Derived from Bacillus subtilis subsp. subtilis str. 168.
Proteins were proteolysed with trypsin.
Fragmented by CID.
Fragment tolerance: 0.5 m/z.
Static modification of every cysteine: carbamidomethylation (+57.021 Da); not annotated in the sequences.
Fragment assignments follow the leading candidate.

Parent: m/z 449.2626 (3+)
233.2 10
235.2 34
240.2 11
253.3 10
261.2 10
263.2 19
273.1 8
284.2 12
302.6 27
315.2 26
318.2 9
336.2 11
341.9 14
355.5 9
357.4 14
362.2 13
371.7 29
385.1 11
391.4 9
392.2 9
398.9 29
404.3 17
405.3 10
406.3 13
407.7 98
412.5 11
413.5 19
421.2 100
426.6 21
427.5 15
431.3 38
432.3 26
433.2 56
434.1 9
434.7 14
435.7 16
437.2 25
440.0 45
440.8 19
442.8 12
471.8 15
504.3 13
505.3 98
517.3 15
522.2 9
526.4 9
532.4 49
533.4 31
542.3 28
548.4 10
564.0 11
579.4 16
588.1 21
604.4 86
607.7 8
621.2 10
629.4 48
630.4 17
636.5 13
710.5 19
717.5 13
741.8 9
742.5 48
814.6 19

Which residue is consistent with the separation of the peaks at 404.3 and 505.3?
A difference of 101.0 is observed; it matches threonine (T), residue mass 101.0.

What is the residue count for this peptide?
It contains 12 residues.

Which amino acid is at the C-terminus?
Lysine (K)

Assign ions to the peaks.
{"y3 +EQK": 404.3, "y4 +T": 505.3, "y5 +V": 604.4, "y6 +L": 717.5, "y7 +P": 814.6, "y7++": 407.7, "y10++ +VAV": 542.3, "b2 +YV": 263.2, "b3 +V": 362.2, "b4 +A": 433.2, "b5 +V": 532.4, "b6 +P": 629.4, "b6++": 315.2, "b7 +L": 742.5, "b8++ +V": 421.2, "b9++ +T": 471.8, "a2": 235.2, "b4 isotope": 434.1, "b6 isotope": 630.4}

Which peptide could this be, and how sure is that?
YVVAVPLVTEQK
Estimated confidence: 0.99

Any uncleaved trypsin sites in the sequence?
Missed sites: 0.

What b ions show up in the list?
b2, b3, b4, b5, b6, b7, b8 and b9.

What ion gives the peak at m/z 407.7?
m/z 407.7 is y7++: the last 7 residues (PLVTEQK), charge 2+.

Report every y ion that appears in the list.
y3, y4, y5, y6, y7 and y10.